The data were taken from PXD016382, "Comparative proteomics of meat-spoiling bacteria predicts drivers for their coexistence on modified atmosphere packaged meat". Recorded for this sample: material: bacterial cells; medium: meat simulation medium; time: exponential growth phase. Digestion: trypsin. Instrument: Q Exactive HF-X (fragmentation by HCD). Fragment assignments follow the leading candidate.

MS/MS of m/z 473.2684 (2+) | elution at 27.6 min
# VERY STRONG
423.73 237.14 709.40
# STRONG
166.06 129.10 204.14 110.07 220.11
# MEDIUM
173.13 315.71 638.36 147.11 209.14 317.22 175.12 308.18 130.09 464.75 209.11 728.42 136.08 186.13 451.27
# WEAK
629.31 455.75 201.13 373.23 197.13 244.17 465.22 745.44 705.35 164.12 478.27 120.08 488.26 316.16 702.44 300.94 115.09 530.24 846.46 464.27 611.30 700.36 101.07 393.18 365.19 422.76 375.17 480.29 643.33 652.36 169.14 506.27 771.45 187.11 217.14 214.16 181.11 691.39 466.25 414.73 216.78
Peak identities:
147.11 → y1 +K
204.14 → y2 +G
317.22 → y3 +L
480.29 → y4 +Y
638.36 → y6 +GT
709.40 → y7 +A
846.46 → y8 +H
423.73 → y8++
237.14 → b2 +VH
308.18 → b3 +A
466.25 → b5 +GT
629.31 → b6 +Y
129.10 → y1-H2O
130.09 → y1-NH3
186.13 → y2-H2O
187.11 → y2-NH3
691.39 → y7-H2O
414.73 → y8-H2O++
611.30 → b6-H2O
209.14 → a2
181.11 → int HA-CO
209.11 → int HA
393.18 → int AGTY
110.07 → H immonium
136.08 → Y immonium
Ranked matches: {"VHAGTYLGK": 0.99}
Mods: none
Elemental formula: C43H68N12O12
Monoisotopic mass: 944.5080 Da
Share of listed intensity explained: 62%
Bond coverage: 7 of 8
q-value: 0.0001
Protein's organism: Brochothrix thermosphacta
Order not shown by the fragments: G4-T5